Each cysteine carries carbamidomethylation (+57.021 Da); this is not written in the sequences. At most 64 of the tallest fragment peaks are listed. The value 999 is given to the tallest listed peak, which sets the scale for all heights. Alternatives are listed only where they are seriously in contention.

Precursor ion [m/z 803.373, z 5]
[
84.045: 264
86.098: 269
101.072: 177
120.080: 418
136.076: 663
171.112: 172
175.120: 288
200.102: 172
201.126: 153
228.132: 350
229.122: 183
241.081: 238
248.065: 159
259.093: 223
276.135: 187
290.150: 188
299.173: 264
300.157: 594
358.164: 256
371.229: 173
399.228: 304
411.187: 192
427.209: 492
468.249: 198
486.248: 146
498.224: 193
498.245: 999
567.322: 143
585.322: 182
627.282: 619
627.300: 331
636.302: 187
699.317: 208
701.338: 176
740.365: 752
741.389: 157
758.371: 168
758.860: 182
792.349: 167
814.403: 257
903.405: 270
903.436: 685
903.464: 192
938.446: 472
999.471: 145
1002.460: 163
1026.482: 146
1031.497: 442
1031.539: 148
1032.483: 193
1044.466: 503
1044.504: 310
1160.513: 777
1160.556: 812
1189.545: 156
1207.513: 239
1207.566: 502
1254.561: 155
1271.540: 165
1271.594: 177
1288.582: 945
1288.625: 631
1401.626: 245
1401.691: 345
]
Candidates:
1) LGEVSVESENYVQAVEEFQSCLNLQEQYLEAHDR (high, 99%)
Formula: C172H262N46O63S
Matched intensity: 73%
Protein match: Nuclear autoantigenic sperm protein (NASP, P49321)
Residues: 548-581
Precursor neutral mass: 4011.829 Da
Residues the ladder does not order: L1-G2, E7-N10, V12-A14, V15-F18, S20-L22
Annotation: Imm-E-H2O = 84.045, Imm-L/I = 86.098, Imm-Q = 101.072, Imm-F = 120.080, Imm-Y = 136.076, b2 = 171.112, y1 = 175.120, int QA = 200.102, int EE-H2O = 241.081, int EE = 259.093, int FQ = 276.135, y2 = 290.150, int VQA = 299.173, b3 = 300.157, int VEE = 358.164, a4 = 371.229, b4 = 399.228, y3 = 427.209, b5-H2O = 468.249, b5 = 486.248, y4 = 498.245, b6-H2O = 567.322, b6 = 585.322, y5 = 627.282, y11²⁺ = 701.338, y6 = 740.365, y12²⁺ = 758.371, y7 = 903.436, y15²⁺ = 938.446, y16²⁺ = 1002.460, b10-H2O = 1026.482, y8 = 1031.497, b10 = 1044.466, y9 = 1160.513, b11-H2O = 1189.545, b11 = 1207.566, y20²⁺ = 1254.561, y10-NH3 = 1271.540, y10 = 1288.582, b12-H2O = 1288.625, y11 = 1401.691

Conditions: Material from Homo sapiens was analysed. Digestion enzyme: trypsin. Acquisition was done on TripleTOF 5600.